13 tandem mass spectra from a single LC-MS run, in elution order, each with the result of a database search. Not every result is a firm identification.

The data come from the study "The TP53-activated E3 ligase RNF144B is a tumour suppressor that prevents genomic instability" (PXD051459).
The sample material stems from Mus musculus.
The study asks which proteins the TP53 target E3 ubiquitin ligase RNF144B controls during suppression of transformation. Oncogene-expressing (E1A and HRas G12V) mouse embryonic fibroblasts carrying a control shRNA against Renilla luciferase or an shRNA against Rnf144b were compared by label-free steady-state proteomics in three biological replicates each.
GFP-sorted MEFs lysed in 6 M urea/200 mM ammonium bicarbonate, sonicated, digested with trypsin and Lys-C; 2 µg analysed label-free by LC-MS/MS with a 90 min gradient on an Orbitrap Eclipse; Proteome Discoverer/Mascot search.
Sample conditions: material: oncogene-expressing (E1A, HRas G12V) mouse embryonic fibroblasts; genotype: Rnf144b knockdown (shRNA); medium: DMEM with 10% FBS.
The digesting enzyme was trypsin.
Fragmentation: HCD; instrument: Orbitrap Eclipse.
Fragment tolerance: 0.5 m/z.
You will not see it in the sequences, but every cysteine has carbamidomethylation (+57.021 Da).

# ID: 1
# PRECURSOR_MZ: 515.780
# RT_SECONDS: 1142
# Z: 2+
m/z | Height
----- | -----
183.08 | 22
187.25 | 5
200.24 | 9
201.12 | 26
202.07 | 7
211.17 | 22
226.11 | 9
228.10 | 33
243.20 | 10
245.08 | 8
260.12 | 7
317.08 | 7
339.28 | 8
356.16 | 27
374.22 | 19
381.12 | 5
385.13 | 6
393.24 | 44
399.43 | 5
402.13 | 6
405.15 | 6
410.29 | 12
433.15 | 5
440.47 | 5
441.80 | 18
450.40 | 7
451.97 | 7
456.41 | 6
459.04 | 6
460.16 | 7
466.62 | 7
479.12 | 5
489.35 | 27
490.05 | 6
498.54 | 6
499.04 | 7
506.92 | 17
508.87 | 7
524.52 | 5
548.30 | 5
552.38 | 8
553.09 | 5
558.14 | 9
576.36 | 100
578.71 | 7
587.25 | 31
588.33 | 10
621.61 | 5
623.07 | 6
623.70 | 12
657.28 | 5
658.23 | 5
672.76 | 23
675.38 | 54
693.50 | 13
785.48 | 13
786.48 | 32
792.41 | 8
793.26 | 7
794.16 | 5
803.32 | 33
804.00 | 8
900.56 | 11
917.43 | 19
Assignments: y2 +IK at 260.12 | y3 +N at 374.22 | y4 +N[Deamidated] at 489.35 | y4^2 at 245.08 | y5 +S at 576.36 | y6 +V at 675.38 | y7 +Q at 803.32 | y8 +N at 917.43 | b2 +LN at 228.10 | b3 +Q at 356.16 | b6 +VSN[Deamidated] at 657.28 | y2-NH3 at 243.20 | y6-NH3 at 658.23 | y7-H2O at 785.48 | y7-H2O^2 at 393.24 | b2-NH3 at 211.17 | b3-NH3 at 339.28 | a2 at 200.24 | parent-H2O^2 at 506.92
Suggested sequence: LNQVSN[Deamidated]NIK [90%] / LNQVSNN[Deamidated]IK [5%]
These differ only in where the modification sits.

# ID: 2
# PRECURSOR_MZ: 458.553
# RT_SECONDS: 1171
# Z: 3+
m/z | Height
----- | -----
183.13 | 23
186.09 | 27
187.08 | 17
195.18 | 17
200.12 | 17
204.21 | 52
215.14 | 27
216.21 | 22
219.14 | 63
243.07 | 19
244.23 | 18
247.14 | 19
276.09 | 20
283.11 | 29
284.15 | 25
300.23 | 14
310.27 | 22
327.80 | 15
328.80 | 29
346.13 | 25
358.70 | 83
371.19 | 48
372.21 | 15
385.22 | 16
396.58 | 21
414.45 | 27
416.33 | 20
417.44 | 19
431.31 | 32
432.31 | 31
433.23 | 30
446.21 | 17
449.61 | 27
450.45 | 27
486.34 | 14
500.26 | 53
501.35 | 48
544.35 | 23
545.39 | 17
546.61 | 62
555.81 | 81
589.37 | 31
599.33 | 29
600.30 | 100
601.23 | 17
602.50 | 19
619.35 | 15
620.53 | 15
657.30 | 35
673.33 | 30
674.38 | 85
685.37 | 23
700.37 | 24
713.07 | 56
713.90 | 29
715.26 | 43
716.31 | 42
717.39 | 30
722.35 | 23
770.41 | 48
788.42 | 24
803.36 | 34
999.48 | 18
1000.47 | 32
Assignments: y3 +SHK at 371.19 | y3^2 at 186.09 | y4 +N[Deamidated] at 486.34 | y5 +N at 600.30 | y6 +D at 715.26 | y9 +GNL at 999.48 | y9^2 at 500.26 | b2 +VF at 247.14 | a2 at 219.14 | y3 iso1 at 372.21 | y5 iso1 at 601.23
Suggested sequence: VFQGNLDNN[Deamidated]SHK [70%] / VFQGNLDN[Deamidated]NSHK [25%]
These differ only in where the modification sits.

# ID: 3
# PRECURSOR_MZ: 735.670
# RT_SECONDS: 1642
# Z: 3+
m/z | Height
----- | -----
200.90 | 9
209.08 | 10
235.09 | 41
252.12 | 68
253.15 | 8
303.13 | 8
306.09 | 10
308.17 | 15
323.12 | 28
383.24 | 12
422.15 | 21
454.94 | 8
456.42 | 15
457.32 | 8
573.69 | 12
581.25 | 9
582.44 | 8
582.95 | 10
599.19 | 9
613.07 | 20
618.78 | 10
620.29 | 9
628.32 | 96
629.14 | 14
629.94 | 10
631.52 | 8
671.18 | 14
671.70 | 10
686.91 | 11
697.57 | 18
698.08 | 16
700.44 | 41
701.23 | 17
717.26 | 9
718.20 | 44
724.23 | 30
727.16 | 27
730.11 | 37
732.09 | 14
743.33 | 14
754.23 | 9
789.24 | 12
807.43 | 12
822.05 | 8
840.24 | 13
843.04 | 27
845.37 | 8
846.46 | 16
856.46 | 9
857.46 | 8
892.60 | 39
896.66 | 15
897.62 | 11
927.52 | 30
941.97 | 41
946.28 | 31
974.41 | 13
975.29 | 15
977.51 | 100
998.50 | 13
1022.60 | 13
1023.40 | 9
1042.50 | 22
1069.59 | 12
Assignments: y2 +QR at 303.13 | y5 +PEV at 628.32 | y6 +D at 743.33 | y7 +I at 856.46 | y8 +A at 927.52 | y9 +N[Deamidated] at 1042.50 | y14^2 at 843.04 | y15^2 +V at 892.60 | y16^2 +V at 941.97 | y17^2 +A at 977.51 | b2 +NH at 252.12 | b3 +A at 323.12 | b4 +V at 422.15 | b13^2 at 732.09 | b14^2 +D at 789.24 | b2-NH3 at 235.09 | b3-NH3 at 306.09 | b11-NH3^2 at 631.52 | y5 iso1 at 629.14
Suggested sequence: NHAVVCQGCHN[Deamidated]AIDPEVQR [90%] / NHAVVCQ[Deamidated]GCHNAIDPEVQR [10%]
These differ only in where the modification sits.

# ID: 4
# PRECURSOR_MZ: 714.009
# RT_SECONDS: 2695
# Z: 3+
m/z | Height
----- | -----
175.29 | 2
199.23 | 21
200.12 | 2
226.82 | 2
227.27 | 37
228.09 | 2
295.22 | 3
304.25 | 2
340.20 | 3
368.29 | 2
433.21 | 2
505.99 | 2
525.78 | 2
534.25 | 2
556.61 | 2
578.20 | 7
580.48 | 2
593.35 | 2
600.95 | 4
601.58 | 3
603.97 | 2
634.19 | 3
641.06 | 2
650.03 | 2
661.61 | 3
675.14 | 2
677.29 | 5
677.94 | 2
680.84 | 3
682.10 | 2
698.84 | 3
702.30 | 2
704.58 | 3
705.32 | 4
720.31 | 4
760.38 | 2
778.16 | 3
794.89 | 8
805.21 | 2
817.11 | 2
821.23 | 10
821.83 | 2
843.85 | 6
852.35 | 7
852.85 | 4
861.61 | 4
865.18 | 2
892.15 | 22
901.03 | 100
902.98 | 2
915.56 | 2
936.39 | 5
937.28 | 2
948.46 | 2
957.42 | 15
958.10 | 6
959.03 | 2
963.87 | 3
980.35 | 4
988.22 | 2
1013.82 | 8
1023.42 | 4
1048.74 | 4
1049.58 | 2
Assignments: y2 +ER at 304.25 | y3 +E at 433.21 | y4 +T at 534.25 | y6 +GE at 720.31 | y7 +T at 821.23 | y8 +D at 936.39 | y9 +S at 1023.42 | y12^2 +HVT at 680.84 | y15^2 +N[Deamidated]NN at 852.35 | y16^2 +P at 901.03 | y17^2 +L at 957.42 | b2 +IL at 227.27 | b3 +L at 340.20 | y16-H2O^2 at 892.15 | a2 at 199.23 | y14^2 or b15-H2O^2 at 794.89 | y8 iso1 at 937.28
Suggested sequence: ILLPN[Deamidated]NNHVTSDTGETEER [65%] / ILLPNNN[Deamidated]HVTSDTGETEER [15%] / ILLPNN[Deamidated]NHVTSDTGETEER [15%]
These differ only in where the modification sits.

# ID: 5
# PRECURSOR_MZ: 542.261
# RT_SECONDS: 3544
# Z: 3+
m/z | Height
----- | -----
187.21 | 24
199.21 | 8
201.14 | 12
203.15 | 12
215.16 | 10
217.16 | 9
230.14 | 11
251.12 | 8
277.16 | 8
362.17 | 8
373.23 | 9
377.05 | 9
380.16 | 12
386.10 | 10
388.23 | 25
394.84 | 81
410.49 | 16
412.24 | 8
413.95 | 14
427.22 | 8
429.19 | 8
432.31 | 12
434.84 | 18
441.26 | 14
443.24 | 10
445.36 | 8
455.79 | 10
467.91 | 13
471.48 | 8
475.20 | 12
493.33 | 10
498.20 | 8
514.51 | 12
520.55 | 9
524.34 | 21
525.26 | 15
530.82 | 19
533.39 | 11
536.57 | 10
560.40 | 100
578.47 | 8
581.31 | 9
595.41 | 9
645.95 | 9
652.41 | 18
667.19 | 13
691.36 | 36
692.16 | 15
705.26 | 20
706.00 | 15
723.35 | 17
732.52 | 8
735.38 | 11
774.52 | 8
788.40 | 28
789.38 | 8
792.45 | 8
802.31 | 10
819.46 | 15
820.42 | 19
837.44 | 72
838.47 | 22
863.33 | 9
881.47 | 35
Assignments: y4 at 388.23 | y6 +GD at 560.40 | y7 +M at 691.36 | y8 +P at 788.40 | y8^2 at 394.84 | b3 +ELH at 380.16 | b4 +L at 493.33 | b6 +N[Deamidated]D at 723.35 | b7 +N at 837.44 | b8^2 +P at 467.91 | b9^2 +M at 533.39 | a2 at 215.16 | b3-H2O or b6^2 at 362.17 | parent-H2O^3 at 536.57 | y8 iso1 at 789.38 | b7 iso1 at 838.47
Suggested sequence: ELHLN[Deamidated]DNPMGDAGLK [95%]

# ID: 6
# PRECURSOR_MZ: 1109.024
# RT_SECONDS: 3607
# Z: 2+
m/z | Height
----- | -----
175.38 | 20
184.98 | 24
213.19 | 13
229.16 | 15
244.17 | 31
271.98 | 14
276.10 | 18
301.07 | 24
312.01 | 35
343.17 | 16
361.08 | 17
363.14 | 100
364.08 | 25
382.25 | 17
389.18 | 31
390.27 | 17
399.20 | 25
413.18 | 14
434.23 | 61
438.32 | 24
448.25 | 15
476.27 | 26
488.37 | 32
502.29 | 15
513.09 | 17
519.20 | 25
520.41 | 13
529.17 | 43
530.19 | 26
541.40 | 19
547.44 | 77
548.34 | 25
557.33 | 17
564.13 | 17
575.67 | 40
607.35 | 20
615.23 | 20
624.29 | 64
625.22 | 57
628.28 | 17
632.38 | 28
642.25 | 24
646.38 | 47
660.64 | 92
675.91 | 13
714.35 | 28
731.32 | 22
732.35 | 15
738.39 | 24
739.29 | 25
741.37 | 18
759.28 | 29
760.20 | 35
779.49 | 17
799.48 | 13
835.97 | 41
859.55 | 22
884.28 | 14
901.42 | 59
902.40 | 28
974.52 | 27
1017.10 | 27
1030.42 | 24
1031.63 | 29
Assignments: y2 +HR at 312.01 | y3 +S at 399.20 | y5 +PQ at 624.29 | y6 +N at 738.39 | y7 +Y at 901.42 | y8 +E at 1030.42 | b2 +LA at 184.98 | b3 +S at 271.98 | b5 +CD at 547.44 | b7 +IV at 759.28 | y3-NH3 at 382.25 | y5-NH3 at 607.35 | b5-H2O at 529.17 | b6-H2O at 642.25 | b7-H2O at 741.37 | a3 at 244.17 | a5 at 519.20 | a6 at 632.38 | a7 at 731.32 | b5 iso1 at 548.34 | y7 iso1 at 902.40
Suggested sequence: LASCDIVVDVGGEYNPQSHR at M+1 [98%]

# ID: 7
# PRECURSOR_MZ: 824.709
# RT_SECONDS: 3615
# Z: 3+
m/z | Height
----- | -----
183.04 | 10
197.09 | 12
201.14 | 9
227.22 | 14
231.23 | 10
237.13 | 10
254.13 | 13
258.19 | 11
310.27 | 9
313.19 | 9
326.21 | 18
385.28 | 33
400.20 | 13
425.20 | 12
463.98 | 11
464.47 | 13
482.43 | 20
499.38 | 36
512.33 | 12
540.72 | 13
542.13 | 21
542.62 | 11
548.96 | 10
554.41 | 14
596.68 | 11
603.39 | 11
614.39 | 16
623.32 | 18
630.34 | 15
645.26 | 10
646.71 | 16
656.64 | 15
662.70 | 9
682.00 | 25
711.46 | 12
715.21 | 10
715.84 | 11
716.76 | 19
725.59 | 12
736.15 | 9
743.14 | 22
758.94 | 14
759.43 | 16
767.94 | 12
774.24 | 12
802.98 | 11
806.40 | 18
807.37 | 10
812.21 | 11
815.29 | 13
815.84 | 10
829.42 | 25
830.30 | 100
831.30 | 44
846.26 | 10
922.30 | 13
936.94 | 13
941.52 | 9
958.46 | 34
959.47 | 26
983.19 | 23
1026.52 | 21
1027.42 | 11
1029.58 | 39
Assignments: y3 +PLR at 385.28 | y4 +N at 499.38 | y5 +D at 614.39 | y7 +NT at 829.42 | y8 +E at 958.46 | y9 +A at 1029.58 | y11^2 +EM at 645.26 | b3 +RNE at 400.20 | b4^2 +D at 258.19 | b5 +D at 630.34 | b6 +E at 759.43 | b7 +A at 830.30 | b8^2 +P at 464.47 | b9 +V at 1026.52 | b12^2 +GVE at 656.64 | y8-NH3 at 941.52 | b2-NH3 at 254.13 | b7 iso1 at 831.30 | y8 iso1 at 959.47 | b9 iso1 at 1027.42
Suggested sequence: RNEDDEAPVGVEMAENTDNPLR at M+1 [99%]

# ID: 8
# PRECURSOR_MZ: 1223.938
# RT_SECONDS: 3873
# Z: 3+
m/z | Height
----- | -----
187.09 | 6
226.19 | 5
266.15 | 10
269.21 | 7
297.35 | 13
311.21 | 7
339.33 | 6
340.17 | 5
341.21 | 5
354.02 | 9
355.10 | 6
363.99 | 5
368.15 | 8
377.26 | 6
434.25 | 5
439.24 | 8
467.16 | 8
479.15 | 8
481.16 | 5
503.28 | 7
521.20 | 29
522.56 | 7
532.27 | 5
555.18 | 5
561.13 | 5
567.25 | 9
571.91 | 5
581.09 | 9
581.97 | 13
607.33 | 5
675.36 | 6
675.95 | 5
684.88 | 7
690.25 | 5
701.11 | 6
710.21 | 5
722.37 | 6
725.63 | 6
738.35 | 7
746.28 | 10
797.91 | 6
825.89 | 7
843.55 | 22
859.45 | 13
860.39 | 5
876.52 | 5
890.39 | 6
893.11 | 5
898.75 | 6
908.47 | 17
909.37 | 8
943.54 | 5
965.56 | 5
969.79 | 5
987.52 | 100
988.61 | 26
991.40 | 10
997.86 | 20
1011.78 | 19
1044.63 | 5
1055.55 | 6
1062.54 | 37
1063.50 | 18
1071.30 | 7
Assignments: y3 +TEK at 377.26 | y8 at 908.47 | y9 +G at 965.56 | y10 +P at 1062.54 | y18^2 at 843.55 | y21^2 +PAQ at 991.40 | y23^2 +AG at 1055.55 | b3 +HGA at 266.15 | b6 +PSA at 521.20 | b8 +PG at 675.36 | b9 +A at 746.28 | b10 +L at 859.45 | b11 +Q at 987.52 | b20^2 at 893.11 | y8-H2O at 890.39 | b6-H2O at 503.28 | b10 iso1 at 860.39 | y8 iso1 at 909.37 | b11 iso1 at 988.61 | y10 iso1 at 1063.50
Suggested sequence: HGAPSAPGALQPLTSSSAGPAQPGNVAGAGPGPTEGFTEK at M+1 [90%]

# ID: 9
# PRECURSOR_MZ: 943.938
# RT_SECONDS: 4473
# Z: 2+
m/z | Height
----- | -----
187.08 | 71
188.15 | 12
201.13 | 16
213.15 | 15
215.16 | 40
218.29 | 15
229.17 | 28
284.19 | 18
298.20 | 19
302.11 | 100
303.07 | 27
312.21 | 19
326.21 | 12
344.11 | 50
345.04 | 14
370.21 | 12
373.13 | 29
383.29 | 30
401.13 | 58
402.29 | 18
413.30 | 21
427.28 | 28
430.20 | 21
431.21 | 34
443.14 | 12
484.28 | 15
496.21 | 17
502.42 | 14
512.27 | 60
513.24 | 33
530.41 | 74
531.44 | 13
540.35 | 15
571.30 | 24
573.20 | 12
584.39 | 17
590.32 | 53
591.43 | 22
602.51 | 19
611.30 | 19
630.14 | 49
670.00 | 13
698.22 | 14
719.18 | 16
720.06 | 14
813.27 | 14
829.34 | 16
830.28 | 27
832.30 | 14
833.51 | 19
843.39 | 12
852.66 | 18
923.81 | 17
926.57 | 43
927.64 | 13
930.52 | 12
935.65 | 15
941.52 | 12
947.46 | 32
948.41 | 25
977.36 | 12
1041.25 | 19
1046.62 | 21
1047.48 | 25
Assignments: y2 +AK at 218.29 | y4 +PD at 430.20 | y5 +C at 590.32 | y6 +E at 719.18 | y7 +L at 832.30 | y8 +D at 947.46 | y9 +V at 1046.62 | y11^2 +PD at 630.14 | b2 +SV at 187.08 | b3 +D at 302.11 | b4 +V at 401.13 | b5 +E at 530.41 | y2-NH3 at 201.13 | y5-NH3 at 573.20 | b3-H2O at 284.19 | b4-H2O at 383.29 | b5-H2O at 512.27 | b6-H2O at 611.30 | a4 at 373.13 | b4 iso1 at 402.29 | b5 iso1 at 531.44 | y5 iso1 at 591.43
Suggested sequence: SVDVEVPDVDLECPDAK [99%]

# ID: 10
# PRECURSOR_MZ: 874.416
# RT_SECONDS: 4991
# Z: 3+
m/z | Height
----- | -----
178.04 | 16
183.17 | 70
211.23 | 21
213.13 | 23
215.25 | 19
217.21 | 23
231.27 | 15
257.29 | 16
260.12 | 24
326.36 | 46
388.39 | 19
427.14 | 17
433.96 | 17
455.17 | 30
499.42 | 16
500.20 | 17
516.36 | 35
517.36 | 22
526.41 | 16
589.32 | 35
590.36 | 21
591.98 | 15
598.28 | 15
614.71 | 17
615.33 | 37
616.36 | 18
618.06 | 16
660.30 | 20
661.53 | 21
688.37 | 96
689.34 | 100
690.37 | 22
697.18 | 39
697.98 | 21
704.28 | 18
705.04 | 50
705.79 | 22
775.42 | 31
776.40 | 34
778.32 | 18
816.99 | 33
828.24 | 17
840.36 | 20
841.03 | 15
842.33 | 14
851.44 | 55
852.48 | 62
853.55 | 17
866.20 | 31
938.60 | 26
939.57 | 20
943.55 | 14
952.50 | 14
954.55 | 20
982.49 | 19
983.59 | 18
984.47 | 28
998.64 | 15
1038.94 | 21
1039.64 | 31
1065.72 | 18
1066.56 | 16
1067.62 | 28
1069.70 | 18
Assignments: y2 +LK at 260.12 | y4 +QQ at 516.36 | y5 +V at 615.33 | y6 +C at 775.42 | y7 +Y at 938.60 | y8 +E at 1067.62 | y9^2 +D at 591.98 | y11^2 +PI at 697.18 | b5 at 589.32 | b6 +V at 688.37 | b7 +Y at 851.44 | b10^2 +M[Oxidation]TE at 614.71 | y3 or y6^2 at 388.39 | y5 iso1 at 616.36 | y7 iso1 at 939.57
Suggested sequence: RGFEVVYM[Oxidation]TEPIDEYCVQQLK at M+1 [40%] / RGFEVVYM[Oxidation]TEPIDEYCVQ[Deamidated]QLK [25%] / RGFEVVYM[Oxidation]TEPIDEYCVQQ[Deamidated]LK [5%]

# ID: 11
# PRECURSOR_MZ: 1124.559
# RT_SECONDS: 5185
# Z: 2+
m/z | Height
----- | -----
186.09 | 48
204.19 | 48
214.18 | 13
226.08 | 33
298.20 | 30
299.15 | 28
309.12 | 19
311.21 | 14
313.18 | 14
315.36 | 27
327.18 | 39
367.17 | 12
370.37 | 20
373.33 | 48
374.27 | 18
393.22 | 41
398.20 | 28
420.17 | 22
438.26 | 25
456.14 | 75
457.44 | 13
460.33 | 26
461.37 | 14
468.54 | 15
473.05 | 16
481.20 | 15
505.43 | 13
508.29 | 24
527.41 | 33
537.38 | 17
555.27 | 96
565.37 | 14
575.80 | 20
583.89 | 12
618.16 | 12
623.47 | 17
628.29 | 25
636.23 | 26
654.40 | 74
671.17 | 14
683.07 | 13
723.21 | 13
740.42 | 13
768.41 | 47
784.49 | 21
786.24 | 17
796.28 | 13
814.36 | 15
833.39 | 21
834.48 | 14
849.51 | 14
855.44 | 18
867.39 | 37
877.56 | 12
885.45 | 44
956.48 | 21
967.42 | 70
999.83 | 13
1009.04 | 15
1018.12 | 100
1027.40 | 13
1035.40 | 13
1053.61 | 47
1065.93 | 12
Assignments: y3 +FAR at 393.22 | y4 +D at 508.29 | y6 +YI at 784.49 | y7 +A at 855.44 | y8 +T at 956.48 | y9 +P at 1053.61 | y10^2 +P at 575.80 | y19^2 at 1018.12 | b2 +NV at 214.18 | b3 +P at 311.21 | b8 at 768.41 | b9 +V at 867.39 | b10 +C at 1027.40 | b9-H2O at 849.51 | a2 at 186.09 | a8 at 740.42
Suggested sequence: NVPAGTEVVCAPPTAYIDFAR [99%]

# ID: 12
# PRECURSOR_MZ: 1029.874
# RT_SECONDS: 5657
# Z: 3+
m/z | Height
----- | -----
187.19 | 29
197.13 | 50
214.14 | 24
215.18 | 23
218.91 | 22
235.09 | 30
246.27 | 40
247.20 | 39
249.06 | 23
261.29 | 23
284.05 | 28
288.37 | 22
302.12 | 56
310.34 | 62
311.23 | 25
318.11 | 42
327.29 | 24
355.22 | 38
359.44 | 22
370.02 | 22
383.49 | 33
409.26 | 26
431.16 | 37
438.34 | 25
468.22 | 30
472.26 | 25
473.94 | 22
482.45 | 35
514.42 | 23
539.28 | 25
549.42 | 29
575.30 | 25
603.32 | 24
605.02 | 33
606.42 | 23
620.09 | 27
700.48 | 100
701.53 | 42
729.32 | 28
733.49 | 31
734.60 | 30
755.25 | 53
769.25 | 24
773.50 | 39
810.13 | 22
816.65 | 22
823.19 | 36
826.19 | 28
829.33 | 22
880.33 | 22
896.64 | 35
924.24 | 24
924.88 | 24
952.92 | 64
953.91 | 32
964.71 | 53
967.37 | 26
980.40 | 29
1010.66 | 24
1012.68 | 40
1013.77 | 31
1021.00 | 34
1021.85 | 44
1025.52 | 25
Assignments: y2 +LR at 288.37 | y5 +PSM at 603.32 | y5^2 at 302.12 | y6 +P at 700.48 | y7 +E at 829.33 | y17^2 at 924.24 | y18^2 +G at 952.92 | y29^3 at 1010.66 | b4 at 355.22 | b5 +L at 468.22 | b6-H2O at 549.42 | b8-H2O at 733.49 | y6 iso1 at 701.53
Suggested sequence: GTPVLVALGDFLGGPLAPHPYQGEPPSMLR at M+1 [65%] / GTPVLVALGDFLGGPLAPHPYQ[Deamidated]GEPPSMLR [20%]
Either deamidation, or the instrument picked a heavier isotope.

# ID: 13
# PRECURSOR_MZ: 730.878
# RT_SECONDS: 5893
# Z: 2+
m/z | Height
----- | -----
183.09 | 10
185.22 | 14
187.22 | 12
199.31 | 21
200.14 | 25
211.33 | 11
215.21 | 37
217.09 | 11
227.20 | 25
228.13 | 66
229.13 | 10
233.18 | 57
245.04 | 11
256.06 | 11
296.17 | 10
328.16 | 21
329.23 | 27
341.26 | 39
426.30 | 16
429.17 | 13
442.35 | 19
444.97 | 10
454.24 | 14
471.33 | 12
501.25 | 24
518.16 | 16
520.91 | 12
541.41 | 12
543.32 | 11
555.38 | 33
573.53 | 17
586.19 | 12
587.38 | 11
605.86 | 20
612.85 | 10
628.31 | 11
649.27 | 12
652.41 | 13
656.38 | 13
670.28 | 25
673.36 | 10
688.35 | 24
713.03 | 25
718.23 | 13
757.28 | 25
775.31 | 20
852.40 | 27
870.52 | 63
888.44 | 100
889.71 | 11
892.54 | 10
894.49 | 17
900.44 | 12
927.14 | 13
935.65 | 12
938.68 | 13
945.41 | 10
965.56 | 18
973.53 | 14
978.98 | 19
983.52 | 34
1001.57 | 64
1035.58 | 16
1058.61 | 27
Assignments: y2 +LT at 233.18 | y5 +LNL at 573.53 | b3 +GLG at 228.13 | b4 +T at 329.23 | b7 +DED at 688.35 | b8 +S at 775.31 | b10 +IL at 1001.57 | y2-H2O at 215.21 | y4-H2O at 442.35 | b5-H2O at 426.30 | b7-H2O at 670.28 | b8-H2O at 757.28 | b10-H2O at 983.52 | a3 at 200.14 | a10 at 973.53 | y5-H2O or b6-H2O at 555.38 | y8 or b9 at 888.44
Suggested sequence: GLGTDEDSILNLLT [99%]